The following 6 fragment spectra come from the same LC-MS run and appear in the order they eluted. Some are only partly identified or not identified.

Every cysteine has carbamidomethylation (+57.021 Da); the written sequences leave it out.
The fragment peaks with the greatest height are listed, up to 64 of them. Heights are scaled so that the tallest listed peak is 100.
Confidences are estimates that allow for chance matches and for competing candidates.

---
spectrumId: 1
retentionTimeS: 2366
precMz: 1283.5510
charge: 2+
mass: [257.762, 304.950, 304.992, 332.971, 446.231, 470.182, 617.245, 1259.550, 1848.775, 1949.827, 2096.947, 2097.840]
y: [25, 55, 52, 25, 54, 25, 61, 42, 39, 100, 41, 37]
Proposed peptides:
1. SNMHFTSSSTGGLSSSQSSYSPSSR (60%)
Measured neutral mass: 2565.087 Da
Interpreted peaks: y4 at 446.231 | y12 at 1259.550 | y21 at 2096.947 | b4 at 470.182 | b5 at 617.245

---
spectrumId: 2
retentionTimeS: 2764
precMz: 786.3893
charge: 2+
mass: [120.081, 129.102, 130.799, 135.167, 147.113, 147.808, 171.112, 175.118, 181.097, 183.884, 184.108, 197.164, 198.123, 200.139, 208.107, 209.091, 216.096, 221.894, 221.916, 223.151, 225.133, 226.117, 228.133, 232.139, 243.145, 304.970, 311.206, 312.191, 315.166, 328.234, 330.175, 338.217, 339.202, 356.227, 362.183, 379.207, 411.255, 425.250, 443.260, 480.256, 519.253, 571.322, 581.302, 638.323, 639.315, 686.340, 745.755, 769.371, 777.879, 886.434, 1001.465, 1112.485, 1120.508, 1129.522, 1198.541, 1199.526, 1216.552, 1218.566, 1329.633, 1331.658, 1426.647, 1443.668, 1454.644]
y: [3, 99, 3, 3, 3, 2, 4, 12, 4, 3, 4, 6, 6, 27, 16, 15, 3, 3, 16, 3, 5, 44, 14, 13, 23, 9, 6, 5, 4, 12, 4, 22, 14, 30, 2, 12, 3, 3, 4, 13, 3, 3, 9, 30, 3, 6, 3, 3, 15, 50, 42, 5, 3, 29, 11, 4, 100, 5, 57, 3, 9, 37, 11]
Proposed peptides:
1. KNISQDTFGTTFGR (99%)
Modifications: none; Theoretical neutral mass: 1570.7740 Da; Explained intensity: 73%; Bonds covered: 12 of 13; Measured neutral mass: 1570.764 Da; Stretches of unproven order: T7-F8
Interpreted peaks: y1 at 175.118 | y2 at 232.139 | y3 at 379.207 | y4 at 480.256 | y5 at 581.302 | y6 at 638.323 | y8 at 886.434 | y9 at 1001.465 | y10 at 1129.522 | y11 at 1216.552 | y12 at 1329.633 | y13 at 1443.668 | b2 at 243.145 | b3 at 356.227 | b4 at 443.260 | b5 at 571.322 | b6 at 686.340 | y3-NH3 at 362.183 | y10-NH3 at 1112.485 | y11-H2O at 1198.541 | y11-NH3 at 1199.526 | y13-NH3 at 1426.647 | b2-H2O at 225.133 | b2-NH3 at 226.117 | b3-H2O at 338.217 | b3-NH3 at 339.202 | b4-H2O at 425.250 | b7-H2O at 769.371 | a3 at 328.234 | p-NH3(2+) at 777.879 | internal NI-CO at 200.139 | internal SQ at 216.096 | internal NI at 228.133 | internal NIS at 315.166 | imm F at 120.081

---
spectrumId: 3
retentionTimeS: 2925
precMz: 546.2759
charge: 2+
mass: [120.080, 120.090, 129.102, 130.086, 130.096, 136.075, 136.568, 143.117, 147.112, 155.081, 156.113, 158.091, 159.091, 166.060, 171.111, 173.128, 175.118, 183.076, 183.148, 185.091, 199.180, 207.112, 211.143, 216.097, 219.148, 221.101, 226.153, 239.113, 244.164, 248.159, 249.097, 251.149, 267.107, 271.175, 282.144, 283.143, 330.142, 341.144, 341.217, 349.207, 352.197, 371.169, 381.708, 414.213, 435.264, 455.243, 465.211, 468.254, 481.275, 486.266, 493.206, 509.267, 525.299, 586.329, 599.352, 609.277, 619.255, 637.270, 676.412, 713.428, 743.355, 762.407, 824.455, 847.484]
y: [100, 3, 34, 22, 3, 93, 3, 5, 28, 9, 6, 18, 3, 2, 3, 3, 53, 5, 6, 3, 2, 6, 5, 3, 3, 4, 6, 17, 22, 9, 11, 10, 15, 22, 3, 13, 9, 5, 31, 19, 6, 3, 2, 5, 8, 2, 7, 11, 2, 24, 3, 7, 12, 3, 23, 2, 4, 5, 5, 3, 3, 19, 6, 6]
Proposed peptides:
1. [Gln->pyro-Glu]-QAFYLHTTK (99%)
Modifications: cyclisation to pyroglutamate on the N-terminus; Theoretical neutral mass: 1090.5447 Da; Explained intensity: 59%; Bonds covered: 7 of 8; Measured neutral mass: 1090.537 Da; Stretches of unproven order: Q1-A2
Interpreted peaks: y1 at 147.112 | y2 at 248.159 | y3 at 349.207 | y4 at 486.266 | y5 at 599.352 | y6 at 762.407 | y6(2+) at 381.708 | y7(2+) at 455.243 | b2 at 183.076 | b3 at 330.142 | b4 at 493.206 | b6 at 743.355 | y1-H2O at 129.102 | y1-NH3 at 130.086 | y4-H2O at 468.254 | a2 at 155.081 | a4 at 465.211 | internal HT-H2O at 221.101 | internal HT at 239.113 | internal LH at 251.149 | internal LHT at 352.197 | internal YLH at 414.213 | imm F at 120.080 | imm Y at 136.075

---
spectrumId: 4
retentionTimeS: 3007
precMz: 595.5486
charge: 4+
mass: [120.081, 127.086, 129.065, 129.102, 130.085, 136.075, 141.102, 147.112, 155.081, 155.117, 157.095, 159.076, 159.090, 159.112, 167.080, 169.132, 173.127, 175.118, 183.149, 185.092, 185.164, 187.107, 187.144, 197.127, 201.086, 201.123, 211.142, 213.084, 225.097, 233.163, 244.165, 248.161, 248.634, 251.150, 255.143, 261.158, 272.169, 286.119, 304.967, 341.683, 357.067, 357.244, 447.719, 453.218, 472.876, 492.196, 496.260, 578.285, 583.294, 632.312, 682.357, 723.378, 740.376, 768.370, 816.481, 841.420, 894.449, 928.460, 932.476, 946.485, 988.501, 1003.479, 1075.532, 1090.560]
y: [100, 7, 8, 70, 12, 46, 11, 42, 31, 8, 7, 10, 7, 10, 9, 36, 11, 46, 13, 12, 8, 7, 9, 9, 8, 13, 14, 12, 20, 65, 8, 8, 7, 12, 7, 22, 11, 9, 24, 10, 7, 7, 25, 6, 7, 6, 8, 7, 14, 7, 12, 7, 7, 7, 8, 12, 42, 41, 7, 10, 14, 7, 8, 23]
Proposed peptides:
1. LPGMSPANPSLHSPVPDVSHSPR (90%)
Modifications: none; Theoretical neutral mass: 2378.1801 Da; Explained intensity: 24%; Bonds covered: 9 of 22; Measured neutral mass: 2378.165 Da; Stretches of unproven order: L1-P2, G3-P6, A7-N8, P9-S13, P14-V15, P16-D17, V18-S19, H20-S21
Interpreted peaks: y1 at 175.118 | y2 at 272.169 | y4 at 496.260 | y4(2+) at 248.634 | y6 at 682.357 | y6(2+) at 341.683 | y8 at 894.449 | y8(2+) at 447.719 | y10 at 1090.560 | b2 at 211.142 | b6 at 583.294 | b8 at 768.370 | y2-NH3 at 255.143 | a2 at 183.149 | a8 at 740.376 | internal PGM at 286.119

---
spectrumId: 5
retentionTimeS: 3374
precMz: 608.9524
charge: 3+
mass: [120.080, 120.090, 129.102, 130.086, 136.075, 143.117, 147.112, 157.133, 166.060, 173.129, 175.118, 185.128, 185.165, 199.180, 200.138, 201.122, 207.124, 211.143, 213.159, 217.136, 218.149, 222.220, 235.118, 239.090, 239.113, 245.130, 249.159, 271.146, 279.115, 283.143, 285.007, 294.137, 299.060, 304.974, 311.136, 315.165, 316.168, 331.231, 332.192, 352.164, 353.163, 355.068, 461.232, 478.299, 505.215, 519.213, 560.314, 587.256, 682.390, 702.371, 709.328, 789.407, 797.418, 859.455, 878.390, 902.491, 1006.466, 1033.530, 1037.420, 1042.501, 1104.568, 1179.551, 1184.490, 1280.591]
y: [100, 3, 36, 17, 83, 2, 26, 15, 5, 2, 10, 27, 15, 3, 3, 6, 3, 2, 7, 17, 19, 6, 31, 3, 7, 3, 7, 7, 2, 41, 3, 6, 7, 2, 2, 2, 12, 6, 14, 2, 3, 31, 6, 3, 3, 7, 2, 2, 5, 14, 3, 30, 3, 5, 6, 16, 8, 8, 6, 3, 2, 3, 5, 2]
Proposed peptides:
1. FYPHTHNMDGFFIAK (99%)
Modifications: none; Theoretical neutral mass: 1823.8454 Da; Explained intensity: 54%; Bonds covered: 11 of 14; Measured neutral mass: 1823.835 Da; Stretches of unproven order: F1-Y2, N7-M8, G10-F11
Interpreted peaks: y1 at 147.112 | y2 at 218.149 | y3 at 331.231 | y4 at 478.299 | y6 at 682.390 | y7 at 797.418 | y9 at 1042.501 | y10 at 1179.551 | y11 at 1280.591 | y12(2+) at 709.328 | b2 at 311.136 | y1-H2O at 129.102 | y1-NH3 at 130.086 | y2-H2O at 200.138 | y2-NH3 at 201.122 | a2 at 283.143 | internal PH-CO at 207.124 | internal PH at 235.118 | internal HT at 239.113 | internal GFF at 352.164 | imm F at 120.080 | imm Y at 136.075
Another precursor seems to contribute: LAMLSGALENAK, 2+, precursor 609.33. Ions: b2 at 185.128 | b3 at 316.168 | y3 at 332.192 | y4 at 461.232 | y7 at 702.371 | y8 at 789.407 | y9 at 902.491 | y10 at 1033.530 | y11 at 1104.568

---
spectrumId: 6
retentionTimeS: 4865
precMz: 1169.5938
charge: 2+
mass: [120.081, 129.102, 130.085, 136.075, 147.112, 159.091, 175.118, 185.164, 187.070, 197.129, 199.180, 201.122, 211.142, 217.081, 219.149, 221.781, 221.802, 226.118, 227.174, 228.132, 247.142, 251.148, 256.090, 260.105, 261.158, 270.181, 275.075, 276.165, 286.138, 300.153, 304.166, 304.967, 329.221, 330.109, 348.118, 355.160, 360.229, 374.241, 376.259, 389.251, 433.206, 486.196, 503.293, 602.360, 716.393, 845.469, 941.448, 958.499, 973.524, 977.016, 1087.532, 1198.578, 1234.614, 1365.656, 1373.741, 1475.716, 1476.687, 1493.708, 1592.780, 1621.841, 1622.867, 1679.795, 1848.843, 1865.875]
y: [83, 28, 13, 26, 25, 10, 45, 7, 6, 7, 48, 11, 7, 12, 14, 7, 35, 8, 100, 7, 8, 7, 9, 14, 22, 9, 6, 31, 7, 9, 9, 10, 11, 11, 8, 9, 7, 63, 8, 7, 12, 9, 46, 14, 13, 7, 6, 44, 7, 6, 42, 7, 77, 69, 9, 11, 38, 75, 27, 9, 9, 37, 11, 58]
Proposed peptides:
1. ILFVGESVQMFENQNVNLTR (99%)
Modifications: none; Theoretical neutral mass: 2337.1787 Da; Explained intensity: 76%; Bonds covered: 16 of 19; Measured neutral mass: 2337.173 Da; Stretches of unproven order: G5-E6, N13-Q14
Interpreted peaks: y1 at 175.118 | y2 at 276.165 | y3 at 389.251 | y4 at 503.293 | y5 at 602.360 | y6 at 716.393 | y8 at 958.499 | y9 at 1087.532 | y10 at 1234.614 | y11 at 1365.656 | y12 at 1493.708 | y13 at 1592.780 | y14 at 1679.795 | y16 at 1865.875 | b2 at 227.174 | b3 at 374.241 | b8 at 845.469 | b9 at 973.524 | y12-H2O at 1475.716 | y12-NH3 at 1476.687 | y16-NH3 at 1848.843 | a2 at 199.180 | internal GE at 187.070 | internal ES at 217.081 | internal FV-CO at 219.149 | internal VQ at 228.132 | internal FV at 247.142 | internal QM at 260.105 | internal LF at 261.158 | internal VGE at 286.138 | internal FVG at 304.166 | internal LFV at 360.229 | internal FVGE at 433.206 | imm F at 120.081

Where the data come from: The sample was prepared from Mus musculus. Sample details: material: male germ cells; fraction: fraction 4. Protease: trypsin. MS2 spectra: HCD, acquired on Q Exactive HF.